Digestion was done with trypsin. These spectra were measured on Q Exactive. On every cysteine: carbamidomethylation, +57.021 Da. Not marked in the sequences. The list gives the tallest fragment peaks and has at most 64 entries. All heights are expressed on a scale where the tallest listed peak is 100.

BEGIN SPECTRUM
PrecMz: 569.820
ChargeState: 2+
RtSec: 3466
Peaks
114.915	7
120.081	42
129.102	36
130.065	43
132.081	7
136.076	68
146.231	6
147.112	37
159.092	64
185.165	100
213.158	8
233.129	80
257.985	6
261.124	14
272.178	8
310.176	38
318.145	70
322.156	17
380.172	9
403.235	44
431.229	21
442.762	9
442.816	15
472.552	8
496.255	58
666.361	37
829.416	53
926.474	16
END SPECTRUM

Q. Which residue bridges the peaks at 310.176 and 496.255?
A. For a gap of 186.079, the match is tryptophan (W), with residue mass 186.079.

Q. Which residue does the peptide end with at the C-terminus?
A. The residue is lysine (K).

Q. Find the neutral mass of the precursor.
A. In daltons, 1137.625, from (m/z − 1.00728) × 2.

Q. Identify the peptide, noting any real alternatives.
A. IVPYGIWYK, 99%

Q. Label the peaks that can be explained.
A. 185.165 [a2]; 233.129 [PY-CO internal]; 318.145 [PYG internal]; 136.076 [immonium Y]; 159.092 [immonium W]; 496.255 [y3]; 829.416 [y6]; 310.176 [y2]; 666.361 [y5]; 147.112 [y1]; 129.102 [y1-H2O]; 431.229 [PYGI internal]; 926.474 [y7]; 261.124 [PY internal]; 213.158 [b2]

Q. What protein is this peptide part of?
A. BIG2 domain-containing protein (HMPREF9195_00010, A0AA87TFW0, Treponema medium), residues 737 to 745.